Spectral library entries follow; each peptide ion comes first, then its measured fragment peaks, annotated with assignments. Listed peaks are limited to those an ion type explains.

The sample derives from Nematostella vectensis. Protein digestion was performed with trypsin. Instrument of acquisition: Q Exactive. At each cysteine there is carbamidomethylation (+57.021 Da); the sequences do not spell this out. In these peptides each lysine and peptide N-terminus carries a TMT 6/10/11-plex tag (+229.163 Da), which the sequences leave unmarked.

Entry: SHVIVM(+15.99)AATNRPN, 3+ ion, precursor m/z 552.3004
110.071 3 imm(H)
112.087 2 imm(R-NH3)
185.164 6 int. VI-CO
191.084 4 int. M(+15.99)A-CO
213.159 4 int. VI
219.079 4 int. M(+15.99)A
230.113 10 y2+
230.169 8 intact tag
247.110 7 int. VM(+15.99)
290.116 2 int. M(+15.99)AA
317.201 8 b1+
318.147 3 int. VM(+15.99)A
369.187 2 y3-NH3+
372.198 3 int. TNR
386.213 2 y3+
426.264 16 a2+
436.249 5 b2-H2O+
443.234 2 int. ATNR
454.260 100 b2+
483.229 2 y4-NH3+
500.256 5 y4+
525.332 18 a3+
584.277 6 y5-NH3+
601.303 15 y5+
638.416 22 a4+
655.312 6 y6-NH3+
666.411 50 b4+
672.340 20 y6+
726.350 9 y7-NH3+
737.484 4 a5+
743.377 26 y7+
765.479 17 b5+
826.413 26 y8-CH4SO+
848.517 4 b6-CH4SO+
872.399 2 y8-H2O+
890.410 7 y8+
912.514 8 b6+
925.481 17 y9-CH4SO+
989.480 3 y9+
1038.569 3 y10-CH4SO+
ID confidence: secure

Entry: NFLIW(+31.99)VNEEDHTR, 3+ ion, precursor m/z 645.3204
102.054 4 imm(E)
110.070 21 imm(H)
120.079 9 imm(F)
159.090 6 imm(W)
175.117 24 y1+
207.114 5 y3++
230.167 17 intact tag
244.090 3 int. NE
276.163 11 y2+
332.156 5 int. IW(+31.99)
344.209 21 b1+
395.210 5 y3-H2O+
413.220 51 y3+
450.688 3 y7++
463.281 14 a2+
491.275 78 b2+
528.246 15 y4+
576.363 11 a3+
604.358 100 b3+
639.278 5 y5-H2O+
657.287 19 y5+
689.446 4 a4+
717.440 48 b4+
768.317 14 y6-H2O+
786.327 17 y6+
882.357 4 y7-H2O+
883.342 12 y7-NH3+
900.368 35 y7+
907.513 10 a5+
935.506 33 b5+
982.410 5 y8-NH3+
999.437 14 y8+
1034.574 3 b6+
1200.477 8 y9-NH3+
1217.501 5 y9+
ID confidence: probable